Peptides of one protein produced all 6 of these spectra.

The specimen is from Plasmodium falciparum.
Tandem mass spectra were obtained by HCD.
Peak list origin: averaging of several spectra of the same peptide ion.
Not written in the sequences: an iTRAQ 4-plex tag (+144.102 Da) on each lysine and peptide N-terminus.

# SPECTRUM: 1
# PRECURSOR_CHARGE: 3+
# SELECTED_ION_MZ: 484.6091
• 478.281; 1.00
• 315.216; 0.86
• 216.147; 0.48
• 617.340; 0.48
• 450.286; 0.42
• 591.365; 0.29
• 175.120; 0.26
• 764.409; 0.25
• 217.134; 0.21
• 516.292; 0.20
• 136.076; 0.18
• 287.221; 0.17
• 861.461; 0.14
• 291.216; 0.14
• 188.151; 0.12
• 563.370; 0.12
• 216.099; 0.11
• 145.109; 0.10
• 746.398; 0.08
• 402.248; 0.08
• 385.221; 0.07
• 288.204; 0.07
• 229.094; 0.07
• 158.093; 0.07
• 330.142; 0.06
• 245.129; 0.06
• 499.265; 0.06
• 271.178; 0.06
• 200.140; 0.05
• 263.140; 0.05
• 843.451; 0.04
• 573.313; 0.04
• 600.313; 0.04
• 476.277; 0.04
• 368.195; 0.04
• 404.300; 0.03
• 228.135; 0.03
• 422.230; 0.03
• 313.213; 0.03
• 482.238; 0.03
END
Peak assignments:
136.08 immonium Y
145.11 tag ion
158.09 y1-NH3
175.12 y1
188.15 a1
200.14 int. NL-CO
216.10 int. TN
216.15 b1
217.13 int. PF-CO
228.14 int. NL
229.09 int. NN
245.13 int. PF
263.14 int. VY
271.18 y2-NH3
287.22 a2
288.20 y2
315.22 b2
330.14 int. TNN
385.22 y3-NH3
402.25 y3
422.23 y7-H2O^2
450.29 a3
478.28 b3
499.27 y4-NH3
516.29 y4
563.37 a4
591.37 b4
600.31 y5-NH3
617.34 y5
746.40 y6-H2O
764.41 y6
843.45 y7-H2O
861.46 y7
Interpretation: AVYLPFTNNLR
P(correct): 99%
Competing matches: none found

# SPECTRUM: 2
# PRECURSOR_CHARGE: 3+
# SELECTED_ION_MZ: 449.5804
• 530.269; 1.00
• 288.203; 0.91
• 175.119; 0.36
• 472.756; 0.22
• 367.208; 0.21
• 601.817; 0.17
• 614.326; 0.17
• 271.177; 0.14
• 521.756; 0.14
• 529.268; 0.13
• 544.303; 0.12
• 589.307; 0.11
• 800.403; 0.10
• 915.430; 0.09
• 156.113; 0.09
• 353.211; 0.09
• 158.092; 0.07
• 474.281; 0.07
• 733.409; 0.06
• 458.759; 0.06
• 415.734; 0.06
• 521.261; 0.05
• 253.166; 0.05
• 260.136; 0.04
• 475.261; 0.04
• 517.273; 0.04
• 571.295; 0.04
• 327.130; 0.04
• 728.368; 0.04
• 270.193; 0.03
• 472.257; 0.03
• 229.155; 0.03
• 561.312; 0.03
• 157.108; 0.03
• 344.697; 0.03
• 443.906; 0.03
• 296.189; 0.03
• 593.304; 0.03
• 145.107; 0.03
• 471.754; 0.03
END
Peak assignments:
145.11 tag ion
157.11 y1-H2O
158.09 y1-NH3
175.12 y1
260.14 b1
270.19 y2-H2O
271.18 y2-NH3
288.20 y2
327.13 int. PND
367.21 b4^2
415.73 b5^2
443.91 prec-NH3^3
472.76 b6^2
474.28 int. SKN
517.27 y4
521.26 b7-H2O^2
521.76 b7-NH3^2
530.27 b7^2
544.30 y8^2
614.33 y5
728.37 y6
733.41 b4
Interpretation: DSKNPNDIR
P(correct): 99%
Competing matches: none found

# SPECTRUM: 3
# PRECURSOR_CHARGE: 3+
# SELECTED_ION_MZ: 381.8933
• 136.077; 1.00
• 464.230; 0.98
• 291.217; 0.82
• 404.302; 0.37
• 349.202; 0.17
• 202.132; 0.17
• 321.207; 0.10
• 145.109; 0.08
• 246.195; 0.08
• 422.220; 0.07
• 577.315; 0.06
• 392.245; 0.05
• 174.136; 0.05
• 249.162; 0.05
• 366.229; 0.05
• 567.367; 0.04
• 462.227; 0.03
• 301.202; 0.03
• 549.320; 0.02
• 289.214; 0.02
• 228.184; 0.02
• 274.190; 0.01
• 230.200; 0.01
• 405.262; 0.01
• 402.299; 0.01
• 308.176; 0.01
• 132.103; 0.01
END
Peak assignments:
136.08 immonium Y
145.11 tag ion
174.14 a1
202.13 b1
274.19 y1-NH3
291.22 y1
321.21 a2
349.20 b2
404.30 y2
464.23 b3
549.32 a4
567.37 y3
577.32 b4
Interpretation: GFDIYIK
P(correct): 99%
Competing matches: none found

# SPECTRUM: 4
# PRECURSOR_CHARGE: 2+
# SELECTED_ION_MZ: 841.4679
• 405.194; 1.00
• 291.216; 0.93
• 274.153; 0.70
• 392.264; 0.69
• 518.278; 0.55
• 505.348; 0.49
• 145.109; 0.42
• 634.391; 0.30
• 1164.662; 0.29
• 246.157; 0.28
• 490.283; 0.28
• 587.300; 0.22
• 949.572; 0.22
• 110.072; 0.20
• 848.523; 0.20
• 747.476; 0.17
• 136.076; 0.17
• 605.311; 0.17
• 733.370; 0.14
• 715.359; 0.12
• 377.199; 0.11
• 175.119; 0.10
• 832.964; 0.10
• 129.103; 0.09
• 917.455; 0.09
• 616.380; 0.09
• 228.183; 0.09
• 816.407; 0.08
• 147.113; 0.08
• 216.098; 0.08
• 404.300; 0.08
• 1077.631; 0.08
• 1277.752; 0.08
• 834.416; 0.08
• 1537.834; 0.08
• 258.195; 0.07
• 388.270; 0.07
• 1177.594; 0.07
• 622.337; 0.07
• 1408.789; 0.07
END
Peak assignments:
145.11 tag ion
216.10 int. SQ
246.16 a1
274.15 b1
291.22 y1
377.20 a2
392.26 y2
405.19 b2
490.28 a3
505.35 y3
518.28 b3
587.30 b4-H2O
605.31 b4
616.38 y4-H2O
634.39 y4
715.36 b5-H2O
733.37 b5
747.48 y5
816.41 b6-H2O
832.96 prec-NH3^2
834.42 b6
848.52 y6
917.46 b7-H2O
949.57 y7
1077.63 y8
1164.66 y9
1177.59 b9
1277.75 y10
1408.79 y11
Interpretation: EMISQTTLELTK
P(correct): 99%
Competing matches: none found

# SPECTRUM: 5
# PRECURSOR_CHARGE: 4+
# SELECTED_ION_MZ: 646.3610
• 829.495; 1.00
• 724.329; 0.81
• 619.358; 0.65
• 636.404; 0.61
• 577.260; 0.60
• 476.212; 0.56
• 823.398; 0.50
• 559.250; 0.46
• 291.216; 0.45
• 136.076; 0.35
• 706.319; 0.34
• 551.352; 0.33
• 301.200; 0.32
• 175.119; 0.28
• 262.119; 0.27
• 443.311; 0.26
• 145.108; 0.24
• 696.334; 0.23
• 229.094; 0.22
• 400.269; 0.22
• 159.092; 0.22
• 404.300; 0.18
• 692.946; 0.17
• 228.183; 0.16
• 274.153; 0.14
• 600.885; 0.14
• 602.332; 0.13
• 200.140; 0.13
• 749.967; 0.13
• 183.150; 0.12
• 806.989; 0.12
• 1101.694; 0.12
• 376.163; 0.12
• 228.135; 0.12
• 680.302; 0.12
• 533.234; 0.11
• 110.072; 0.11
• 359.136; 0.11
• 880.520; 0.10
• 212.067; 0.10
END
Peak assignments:
145.11 tag ion
175.12 y1
200.14 int. NI-CO
228.14 int. NI
229.09 int. NN
262.12 int. FN
274.15 b1
376.16 int. FNN
443.31 int. AVK
476.21 b3
551.35 y8^2
559.25 b4-H2O
577.26 b4
600.89 y9^2
602.33 y5-NH3
619.36 y5
636.40 y10^2
692.95 y11^2
696.33 a5
706.32 b5-H2O
724.33 b5
749.97 y12^2
806.99 y13^2
823.40 b6
829.50 y7
880.52 y14^2
1101.69 y8
Interpretation: ESDTFVFNNIAVKPIPSLFR
P(correct): 99%
Competing matches: none found

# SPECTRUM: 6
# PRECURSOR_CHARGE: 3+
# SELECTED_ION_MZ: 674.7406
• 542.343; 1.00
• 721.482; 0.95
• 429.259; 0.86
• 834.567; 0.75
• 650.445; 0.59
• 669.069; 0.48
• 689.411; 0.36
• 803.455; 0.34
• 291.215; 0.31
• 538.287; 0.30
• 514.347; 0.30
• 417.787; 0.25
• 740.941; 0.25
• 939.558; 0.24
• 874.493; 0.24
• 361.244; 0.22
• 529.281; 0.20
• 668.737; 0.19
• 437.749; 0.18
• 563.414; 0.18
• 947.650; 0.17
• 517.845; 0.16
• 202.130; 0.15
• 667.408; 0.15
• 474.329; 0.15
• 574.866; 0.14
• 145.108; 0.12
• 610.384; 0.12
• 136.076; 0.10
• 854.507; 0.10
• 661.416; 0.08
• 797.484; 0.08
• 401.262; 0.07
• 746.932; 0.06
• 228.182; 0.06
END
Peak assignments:
145.11 tag ion
202.13 b1
291.22 y1
361.24 y4^2
401.26 a3
417.79 y5^2
429.26 b3
474.33 y6^2
514.35 a4
517.85 y7^2
542.34 b4
563.41 y2
574.87 y8^2
610.38 y9^2
650.45 y3
661.42 a5
667.41 y10^2
668.74 prec-H2O^3
669.07 prec-NH3^3
689.41 b5
721.48 y4
740.94 y11^2
797.48 y12^2
803.46 b6
834.57 y5
854.51 y13^2
874.49 b7
947.65 y6
Interpretation: GLNIFNANSLLASKK
P(correct): 99%
Competing matches: none found

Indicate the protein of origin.
Aminopeptidase N (M1AAP, O96935).

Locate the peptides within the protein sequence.
GLNIFNANSLLASKK (466-480), GFDIYIK (602-608), EMISQTTLELTK (703-714), ESDTFVFNNIAVKPIPSLFR (715-734), DSKNPNDIR (989-997), AVYLPFTNNLR (998-1008).

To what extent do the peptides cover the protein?
The peptides include 74 of the 1085 residues of the protein (7%).